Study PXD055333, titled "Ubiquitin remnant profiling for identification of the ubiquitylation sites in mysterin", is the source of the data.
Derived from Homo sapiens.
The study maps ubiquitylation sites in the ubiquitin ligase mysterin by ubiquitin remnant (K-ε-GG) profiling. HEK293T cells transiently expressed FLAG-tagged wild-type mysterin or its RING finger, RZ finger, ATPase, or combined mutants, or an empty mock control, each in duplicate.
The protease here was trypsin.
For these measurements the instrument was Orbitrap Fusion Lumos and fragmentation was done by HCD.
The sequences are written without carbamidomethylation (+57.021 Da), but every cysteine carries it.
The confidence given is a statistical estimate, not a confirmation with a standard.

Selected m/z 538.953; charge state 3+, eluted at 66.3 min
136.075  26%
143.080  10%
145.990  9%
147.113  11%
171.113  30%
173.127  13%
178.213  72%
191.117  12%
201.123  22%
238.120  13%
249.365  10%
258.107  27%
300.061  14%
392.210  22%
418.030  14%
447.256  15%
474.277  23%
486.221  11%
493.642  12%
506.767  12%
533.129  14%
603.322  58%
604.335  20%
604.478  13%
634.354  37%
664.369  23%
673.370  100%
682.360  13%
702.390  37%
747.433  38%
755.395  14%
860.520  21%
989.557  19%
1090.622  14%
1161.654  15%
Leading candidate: AADISLDNLVEGK[GG]R
Conf.: very likely
Not ruled out: none found
Modified residues: a diglycine remnant of ubiquitin on K13
Formula: C67H115N21O25
Calculated monoisotopic mass: 1613.8373 Da
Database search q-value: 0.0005
Source protein: TP53-binding protein 1 (TP53BP1, Q12888)
Precursor neutral mass: 1613.837 Da
Identified fragments:
143.080,b2
258.107,b3
474.277,y3
603.322,y4
702.390,y5